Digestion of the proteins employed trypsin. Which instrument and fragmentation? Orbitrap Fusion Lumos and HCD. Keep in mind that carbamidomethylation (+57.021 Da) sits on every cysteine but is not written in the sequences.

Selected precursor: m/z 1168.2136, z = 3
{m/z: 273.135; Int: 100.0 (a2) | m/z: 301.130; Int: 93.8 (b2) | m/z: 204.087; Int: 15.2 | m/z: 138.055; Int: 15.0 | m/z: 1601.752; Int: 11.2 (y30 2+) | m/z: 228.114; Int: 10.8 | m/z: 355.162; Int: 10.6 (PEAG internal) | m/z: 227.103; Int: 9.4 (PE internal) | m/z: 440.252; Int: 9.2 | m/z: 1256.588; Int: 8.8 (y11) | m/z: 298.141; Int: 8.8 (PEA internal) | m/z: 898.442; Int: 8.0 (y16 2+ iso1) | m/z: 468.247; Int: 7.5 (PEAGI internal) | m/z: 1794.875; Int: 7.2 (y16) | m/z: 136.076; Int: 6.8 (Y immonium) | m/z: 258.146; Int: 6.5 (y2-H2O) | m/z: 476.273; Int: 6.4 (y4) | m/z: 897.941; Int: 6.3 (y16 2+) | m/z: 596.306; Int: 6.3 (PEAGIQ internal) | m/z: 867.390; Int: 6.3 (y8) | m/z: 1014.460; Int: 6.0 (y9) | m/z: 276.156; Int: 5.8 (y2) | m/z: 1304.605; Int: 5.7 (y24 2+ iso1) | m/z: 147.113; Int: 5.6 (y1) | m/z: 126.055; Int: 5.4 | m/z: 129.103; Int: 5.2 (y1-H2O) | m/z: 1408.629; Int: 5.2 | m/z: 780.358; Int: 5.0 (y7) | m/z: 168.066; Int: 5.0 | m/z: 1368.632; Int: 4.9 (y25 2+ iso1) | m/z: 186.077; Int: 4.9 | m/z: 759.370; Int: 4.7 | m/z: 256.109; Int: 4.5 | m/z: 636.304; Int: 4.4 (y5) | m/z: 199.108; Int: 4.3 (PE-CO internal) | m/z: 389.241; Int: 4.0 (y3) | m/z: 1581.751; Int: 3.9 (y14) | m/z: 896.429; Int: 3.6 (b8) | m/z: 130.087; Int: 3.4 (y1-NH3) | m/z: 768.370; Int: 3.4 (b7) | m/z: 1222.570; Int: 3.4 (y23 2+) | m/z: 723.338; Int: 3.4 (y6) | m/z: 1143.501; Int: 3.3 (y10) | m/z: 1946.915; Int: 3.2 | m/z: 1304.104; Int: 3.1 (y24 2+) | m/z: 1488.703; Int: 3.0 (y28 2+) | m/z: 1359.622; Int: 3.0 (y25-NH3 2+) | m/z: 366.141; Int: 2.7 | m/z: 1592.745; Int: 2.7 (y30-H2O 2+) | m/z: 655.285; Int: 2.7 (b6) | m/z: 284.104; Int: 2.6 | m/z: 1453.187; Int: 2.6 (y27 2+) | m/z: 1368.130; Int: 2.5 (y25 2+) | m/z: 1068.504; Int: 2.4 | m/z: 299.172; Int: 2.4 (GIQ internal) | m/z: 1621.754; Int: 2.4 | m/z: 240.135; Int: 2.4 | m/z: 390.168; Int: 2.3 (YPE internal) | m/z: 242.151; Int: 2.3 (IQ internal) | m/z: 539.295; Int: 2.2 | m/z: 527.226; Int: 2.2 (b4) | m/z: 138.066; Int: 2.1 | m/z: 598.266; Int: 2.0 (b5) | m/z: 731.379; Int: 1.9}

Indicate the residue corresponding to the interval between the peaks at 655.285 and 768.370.
Taking the difference yields 113.085, in agreement with leucine or isoleucine (L/I), residue mass 113.084.

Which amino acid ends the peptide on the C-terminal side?
Lysine (K).

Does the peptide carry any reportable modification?
No, there is none to report.

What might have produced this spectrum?
HYPEAGIQYSSTTTGDGRPLDIEFSGSCSLEK, probability 99%